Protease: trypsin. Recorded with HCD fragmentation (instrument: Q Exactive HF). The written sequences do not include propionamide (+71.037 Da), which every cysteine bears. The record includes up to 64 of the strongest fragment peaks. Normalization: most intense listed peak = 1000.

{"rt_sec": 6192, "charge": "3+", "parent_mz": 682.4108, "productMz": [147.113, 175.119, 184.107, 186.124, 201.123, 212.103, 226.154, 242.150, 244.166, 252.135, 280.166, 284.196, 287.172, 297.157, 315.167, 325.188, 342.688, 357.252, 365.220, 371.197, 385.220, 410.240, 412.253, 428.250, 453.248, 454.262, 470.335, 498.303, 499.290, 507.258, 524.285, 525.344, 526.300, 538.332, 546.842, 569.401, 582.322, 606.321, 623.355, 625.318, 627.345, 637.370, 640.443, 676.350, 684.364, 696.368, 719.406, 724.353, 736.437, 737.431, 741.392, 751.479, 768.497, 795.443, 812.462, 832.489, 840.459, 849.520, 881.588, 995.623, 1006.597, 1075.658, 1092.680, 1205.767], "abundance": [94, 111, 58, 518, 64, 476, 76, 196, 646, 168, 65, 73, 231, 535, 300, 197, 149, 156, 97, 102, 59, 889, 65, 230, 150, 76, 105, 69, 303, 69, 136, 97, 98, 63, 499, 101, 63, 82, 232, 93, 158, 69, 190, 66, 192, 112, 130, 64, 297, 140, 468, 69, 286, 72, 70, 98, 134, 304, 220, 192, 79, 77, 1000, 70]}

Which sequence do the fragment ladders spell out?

The neutral mass calculated from the precursor m/z 682.4108 and charge 3+ is 2044.211 Da.

The y ions, taken from the C-terminus, build up from water plus a proton (19.018):
y1 147.113: +128.095 = K
y2 244.166: +97.053 = P
y3 357.252: +113.086 = L/I
y4 470.335: +113.083 = L/I
y5 569.401: +99.066 = V
y6 640.443: +71.042 = A
y7 768.497: +128.054 = Q
y8 881.588: +113.091 = L/I
y9 995.623: +114.035 = N
y10 1092.680: +97.057 = P
y11 1205.767: +113.087 = L/I
From the last y ion to the whole peptide (MH+): 839.45 = a gap of unknown composition

Series: b; read from: N-terminus; start: a proton (1.007):
b? 315.167: +314.160 = possibly K + W (order not shown)
b? 428.250: +113.083 = L/I
b? 499.290: +71.040 = A
b? 627.345: +128.055 = Q
b? 684.364: +57.019 = G
b? 741.392: +57.028 = G
b? 840.459: +99.067 = V

Sequence with mass gaps: (314.160 Da)LAQGGVLPNLQAVLLPK. L = Leu or Ile.

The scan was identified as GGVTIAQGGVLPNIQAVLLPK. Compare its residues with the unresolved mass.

- GGVT: calculated 314.159, observed 314.160
The whole peptide comes to 2044.204 Da, against 2044.211 measured.

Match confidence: 99%
Explained peaks: 147.113 -> y1, 184.107 -> internal-PN-CO, 186.124 -> a3, 201.123 -> internal-VT, 212.103 -> internal-PN, 226.154 -> y2-H2O, 242.150 -> internal-IQ, 244.166 -> y2, 284.196 -> internal-AVL, 287.172 -> a4, 297.157 -> b4-H2O, 315.167 -> b4, 325.188 -> internal-LPN, 357.252 -> y3, 410.240 -> b5-H2O, 412.253 -> internal-IQAV, 428.250 -> b5, 453.248 -> internal-PNIQ, 470.335 -> y4, 499.290 -> b6, 524.285 -> internal-PNIQA, 538.332 -> y10-NH3²⁺, 546.842 -> y10²⁺, 569.401 -> y5, 623.355 -> internal-PNIQAV, 627.345 -> b7, 640.443 -> y6, 684.364 -> b8, 724.353 -> b9-NH3, 741.392 -> b9, 751.479 -> y7-NH3, 768.497 -> y7, 812.462 -> a10, 840.459 -> b10, 881.588 -> y8, 995.623 -> y9, 1075.658 -> y10-NH3, 1092.680 -> y10, 1205.767 -> y11